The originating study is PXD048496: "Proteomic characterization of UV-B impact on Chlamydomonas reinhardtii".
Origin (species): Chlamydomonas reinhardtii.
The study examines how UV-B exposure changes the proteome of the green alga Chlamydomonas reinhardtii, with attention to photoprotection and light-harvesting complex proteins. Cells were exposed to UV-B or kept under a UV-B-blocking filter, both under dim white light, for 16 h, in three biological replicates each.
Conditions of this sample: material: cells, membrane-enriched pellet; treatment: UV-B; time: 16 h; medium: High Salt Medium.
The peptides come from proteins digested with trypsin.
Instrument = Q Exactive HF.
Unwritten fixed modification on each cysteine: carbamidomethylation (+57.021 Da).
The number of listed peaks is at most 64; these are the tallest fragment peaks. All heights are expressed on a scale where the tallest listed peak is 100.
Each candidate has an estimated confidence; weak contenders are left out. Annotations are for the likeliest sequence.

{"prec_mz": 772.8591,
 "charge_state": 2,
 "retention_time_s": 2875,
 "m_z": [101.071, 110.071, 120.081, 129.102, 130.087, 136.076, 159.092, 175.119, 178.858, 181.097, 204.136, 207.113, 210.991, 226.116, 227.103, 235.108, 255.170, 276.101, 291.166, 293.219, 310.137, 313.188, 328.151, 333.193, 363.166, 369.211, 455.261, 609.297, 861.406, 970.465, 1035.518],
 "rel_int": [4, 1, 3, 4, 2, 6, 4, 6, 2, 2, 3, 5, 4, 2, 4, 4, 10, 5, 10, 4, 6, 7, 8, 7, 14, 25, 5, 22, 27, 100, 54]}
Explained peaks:
- Q immonium, 101.071
- F immonium, 120.081
- y(1)-H2O, 129.102
- y(1)-NH3, 130.087
- Y immonium, 136.076
- W immonium, 159.092
- a(2), 207.113
- b(2), 235.108
- int(PET-H2O), 310.137
- int(PET), 328.151
- y(2), 333.193
- b(3), 363.166
- y(4), 609.297
- y(8), 1035.518
Top candidate: AYQM(ox)PETVEFWK (prob. 0.90)
Modifications: oxidation on M4 | Molecular formula: C72H101N15O21S | Calculated mass: 1543.7017 Da | Precursor mass error: +1.2 ppm | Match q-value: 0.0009 | From protein: Clathrin heavy chain (CHLRE_02g101400v5, A0A2K3E2B8) | Residues: 104-115 | Precursor neutral mass: 1543.704 Da